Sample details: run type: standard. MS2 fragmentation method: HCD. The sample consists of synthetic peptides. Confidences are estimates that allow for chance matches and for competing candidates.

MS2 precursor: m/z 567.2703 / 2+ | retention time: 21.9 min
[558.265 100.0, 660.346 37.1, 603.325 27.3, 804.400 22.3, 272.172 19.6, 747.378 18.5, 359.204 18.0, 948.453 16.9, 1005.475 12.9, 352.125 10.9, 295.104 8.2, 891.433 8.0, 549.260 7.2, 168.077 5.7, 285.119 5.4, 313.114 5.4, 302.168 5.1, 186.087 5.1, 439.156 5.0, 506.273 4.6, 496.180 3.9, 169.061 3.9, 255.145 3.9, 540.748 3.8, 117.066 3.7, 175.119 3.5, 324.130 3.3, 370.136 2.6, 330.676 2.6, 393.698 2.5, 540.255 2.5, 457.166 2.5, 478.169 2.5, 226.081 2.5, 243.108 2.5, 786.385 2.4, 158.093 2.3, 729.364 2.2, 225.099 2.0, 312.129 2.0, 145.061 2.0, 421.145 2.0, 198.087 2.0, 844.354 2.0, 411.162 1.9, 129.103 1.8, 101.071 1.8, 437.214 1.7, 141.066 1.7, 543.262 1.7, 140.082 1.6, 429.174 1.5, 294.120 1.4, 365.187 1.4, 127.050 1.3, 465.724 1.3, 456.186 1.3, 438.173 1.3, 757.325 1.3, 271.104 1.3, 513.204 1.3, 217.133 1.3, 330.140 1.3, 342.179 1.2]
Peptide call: QGGSGSGPFSPR
Confidence: near certain
Mods: none
Chemical formula: C47H72N16O17
Calculated mass: 1132.5261 Da
Backbone bonds with an ion: 11 of 11
Neutral mass: 1132.526 Da
Stretches of unproven order: none
Peak labels:
175.12: y1
272.17: y2
359.20: y3
506.27: y4
603.33: y5
660.35: y6
330.68: y6^2+
747.38: y7
804.40: y8
891.43: y9
948.45: y10
1005.48: y11
186.09: b2
243.11: b3
330.14: b4
255.15: y2-NH3
342.18: y3-NH3
729.36: y7-H2O
365.19: y7-H2O^2+
786.39: y8-H2O
393.70: y8-H2O^2+
437.21: y9-H2O^2+
465.72: y10-H2O^2+
168.08: b2-H2O
169.06: b2-NH3
225.10: b3-H2O
226.08: b3-NH3
312.13: b4-H2O
313.11: b4-NH3
370.14: b5-NH3
456.19: b6-H2O
457.17: b6-NH3
513.20: b7-H2O
757.33: b9-H2O
844.35: b10-H2O
101.07: a1
158.09: a2
558.27: precursor-H2O^2+
117.07: int GS-CO
127.05: int GS-H2O
145.06: int GS